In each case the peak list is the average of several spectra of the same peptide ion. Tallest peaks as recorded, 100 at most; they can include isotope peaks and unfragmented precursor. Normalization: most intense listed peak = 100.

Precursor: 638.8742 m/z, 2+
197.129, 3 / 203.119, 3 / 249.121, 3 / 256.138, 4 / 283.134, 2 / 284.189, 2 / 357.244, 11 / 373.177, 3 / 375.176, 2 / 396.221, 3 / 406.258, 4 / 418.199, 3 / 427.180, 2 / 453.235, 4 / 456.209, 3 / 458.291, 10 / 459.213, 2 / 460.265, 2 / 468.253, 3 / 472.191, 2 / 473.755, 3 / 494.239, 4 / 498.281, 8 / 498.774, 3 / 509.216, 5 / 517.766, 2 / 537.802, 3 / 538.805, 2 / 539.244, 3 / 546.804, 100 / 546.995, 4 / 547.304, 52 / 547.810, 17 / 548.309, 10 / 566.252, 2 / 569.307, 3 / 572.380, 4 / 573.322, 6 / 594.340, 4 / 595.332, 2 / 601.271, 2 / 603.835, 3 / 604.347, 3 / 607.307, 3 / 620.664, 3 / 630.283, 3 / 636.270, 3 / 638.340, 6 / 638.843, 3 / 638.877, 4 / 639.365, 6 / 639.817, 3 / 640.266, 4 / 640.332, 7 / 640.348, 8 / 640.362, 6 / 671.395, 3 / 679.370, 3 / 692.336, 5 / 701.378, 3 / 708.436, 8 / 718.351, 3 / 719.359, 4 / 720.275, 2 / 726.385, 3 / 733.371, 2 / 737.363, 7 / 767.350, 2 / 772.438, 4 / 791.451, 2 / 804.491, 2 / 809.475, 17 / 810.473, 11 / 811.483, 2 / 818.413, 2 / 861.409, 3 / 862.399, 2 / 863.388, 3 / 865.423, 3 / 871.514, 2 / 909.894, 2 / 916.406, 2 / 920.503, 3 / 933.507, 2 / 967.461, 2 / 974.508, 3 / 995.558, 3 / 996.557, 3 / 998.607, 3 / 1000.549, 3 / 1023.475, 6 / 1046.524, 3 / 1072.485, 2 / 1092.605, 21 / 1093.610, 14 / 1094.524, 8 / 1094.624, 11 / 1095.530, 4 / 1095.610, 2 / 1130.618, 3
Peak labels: 357.244 y3 +PLK, 458.291 y4 +T, 708.436 y6 +HI, 809.475 y7 +T, 995.558 y8 +W, 498.281 y8++, 1092.605 y9 +P, 546.804 y9++, 468.253 b4, 569.307 b5 +T, 1130.618 b10, 537.802 y9-H2O++, 594.340 y10-H2O++, 453.235 int(THIT), 498.774 y8++ isotope, 547.304 y9++ isotope, 547.810 y9++ 2nd isotope, 548.309 y9++ 3rd isotope, 810.473 y7 isotope, 811.483 y7 2nd isotope, 996.557 y8 isotope, 1093.610 y9 isotope, 1094.624 y9 2nd isotope, 1095.610 y9 3rd isotope
Putative IDs: {"AIPWTHITPLK": "99%"}
Chemical formula: C62H97N15O14
Matched intensity: 56%
Bond coverage: 7 of 10
Stretches of unproven order: A1-I2, H6-I7, P9-L10

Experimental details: Organism of origin: Zea mays. Note that fragmentation was by CID.